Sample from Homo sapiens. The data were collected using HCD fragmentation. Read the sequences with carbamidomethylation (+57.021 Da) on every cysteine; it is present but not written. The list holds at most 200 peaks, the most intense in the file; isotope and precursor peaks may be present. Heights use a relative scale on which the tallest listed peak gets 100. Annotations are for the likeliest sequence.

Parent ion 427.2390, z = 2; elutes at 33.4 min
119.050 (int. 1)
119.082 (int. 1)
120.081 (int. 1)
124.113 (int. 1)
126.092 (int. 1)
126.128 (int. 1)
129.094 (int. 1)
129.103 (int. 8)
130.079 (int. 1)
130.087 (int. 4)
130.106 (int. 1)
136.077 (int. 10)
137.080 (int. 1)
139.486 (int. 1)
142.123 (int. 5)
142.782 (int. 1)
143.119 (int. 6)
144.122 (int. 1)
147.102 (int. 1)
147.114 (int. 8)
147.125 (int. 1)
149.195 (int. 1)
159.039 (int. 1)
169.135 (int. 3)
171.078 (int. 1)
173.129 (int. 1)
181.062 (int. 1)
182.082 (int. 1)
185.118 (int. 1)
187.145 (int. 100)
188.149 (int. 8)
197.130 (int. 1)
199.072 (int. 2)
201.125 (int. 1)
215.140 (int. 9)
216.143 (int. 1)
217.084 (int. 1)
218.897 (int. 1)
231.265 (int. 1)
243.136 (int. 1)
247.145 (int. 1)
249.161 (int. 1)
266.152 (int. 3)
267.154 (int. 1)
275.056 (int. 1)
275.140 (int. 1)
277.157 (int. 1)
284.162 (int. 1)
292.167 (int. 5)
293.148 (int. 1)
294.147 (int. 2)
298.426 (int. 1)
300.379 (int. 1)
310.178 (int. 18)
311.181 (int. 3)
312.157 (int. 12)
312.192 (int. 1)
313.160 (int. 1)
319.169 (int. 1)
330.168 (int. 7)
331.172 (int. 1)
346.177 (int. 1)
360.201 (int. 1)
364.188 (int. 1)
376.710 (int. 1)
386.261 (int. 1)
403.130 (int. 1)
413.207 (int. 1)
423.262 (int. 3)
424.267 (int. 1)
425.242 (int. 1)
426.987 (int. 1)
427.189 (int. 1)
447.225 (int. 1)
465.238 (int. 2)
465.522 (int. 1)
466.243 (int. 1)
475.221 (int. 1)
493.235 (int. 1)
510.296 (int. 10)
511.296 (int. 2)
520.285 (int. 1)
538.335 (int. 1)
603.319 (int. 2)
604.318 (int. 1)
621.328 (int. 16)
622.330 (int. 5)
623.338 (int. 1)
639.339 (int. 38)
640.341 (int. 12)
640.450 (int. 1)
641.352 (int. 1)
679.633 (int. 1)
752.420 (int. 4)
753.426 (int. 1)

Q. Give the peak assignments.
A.
y1+ 147.11
y2+ 310.18
y3+ 423.26
y4+ 510.30
y5+ 639.34
y6+ 752.42
b2+ 215.14
y1-H2O+ 129.10
y1-NH3+ 130.09
y2-H2O+ 292.17
y2-NH3+ 293.15
y5-H2O+ 621.33
b2-H2O+ 197.13
b4-H2O+ 413.21
a2+ 187.15
internal SL-CO 173.13
internal ES-H2O 199.07
internal SL 201.13
internal ES 217.08
internal IE 243.14
internal LY-CO 249.16
internal LY 277.16
internal IES-H2O 312.16
internal IES 330.17
internal SLY-H2O 346.18
internal SLY 364.19
internal ESLY 493.24
imm(Y) 136.08
y1-H2O+ 13C 130.11
imm(Y) 13C 137.08
a2+ 13C 188.15
b2+ 13C 216.14
y2+ 13C 311.18
internal IES-H2O 13C 313.16
internal IES 13C 331.17
y3+ 13C 424.27
y4+ 13C 511.30
y5-H2O+ 13C 622.33
y5-H2O+ 13C2 623.34
y5+ 13C 640.34
y6+ 13C 753.43

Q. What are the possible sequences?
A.
#1 TIESLYK (0.99)

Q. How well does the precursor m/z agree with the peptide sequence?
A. Compared with the calculated m/z (427.2369), the error amounts to +4.9 ppm.